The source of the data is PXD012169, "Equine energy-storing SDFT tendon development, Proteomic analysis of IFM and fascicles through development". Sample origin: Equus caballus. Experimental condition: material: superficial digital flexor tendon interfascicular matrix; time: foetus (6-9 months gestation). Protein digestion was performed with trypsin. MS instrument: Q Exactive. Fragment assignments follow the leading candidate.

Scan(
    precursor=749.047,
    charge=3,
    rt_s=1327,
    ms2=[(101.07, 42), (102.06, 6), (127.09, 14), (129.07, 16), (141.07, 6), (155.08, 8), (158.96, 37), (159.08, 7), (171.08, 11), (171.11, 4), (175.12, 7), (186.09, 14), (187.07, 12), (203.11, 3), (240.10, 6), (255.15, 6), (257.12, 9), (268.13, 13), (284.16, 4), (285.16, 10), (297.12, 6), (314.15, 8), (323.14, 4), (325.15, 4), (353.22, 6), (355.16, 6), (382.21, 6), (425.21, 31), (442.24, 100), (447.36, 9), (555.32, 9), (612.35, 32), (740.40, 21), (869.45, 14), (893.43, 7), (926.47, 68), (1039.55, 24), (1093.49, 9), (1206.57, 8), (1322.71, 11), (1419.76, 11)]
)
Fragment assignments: a2+ = 101.07; imm(E) = 102.06; GP-CO internal = 127.09; b2+ = 129.07; TG-H2O internal = 141.07; GP internal = 155.08; TG internal = 159.08; P(ox)G internal = 171.08; GL internal = 171.11; y1+ = 175.12; QG internal = 186.09; GE internal = 187.07; b3-NH3+ = 240.10; y2-NH3+ = 255.15; b3+ = 257.12; GPP(ox) internal = 268.13; P(ox)GL internal = 284.16; b4-NH3+ = 297.12; b4+ = 314.15; GPP(ox)G internal = 325.15; PP(ox)GS internal = 355.16; y4-NH3+ = 425.21; y4+ = 442.24; y5+ = 555.32; y6+ = 612.35; y7+ = 740.40; y8+ = 869.45; y9+ = 926.47; y10+ = 1039.55; b13+ = 1093.49; b14+ = 1206.57; y13+ = 1322.71; y14+ = 1419.76
Proposed peptide: GAQGPP(ox)GSTGPP(ox)GLIGEQGIP(ox)GPR (more likely than not)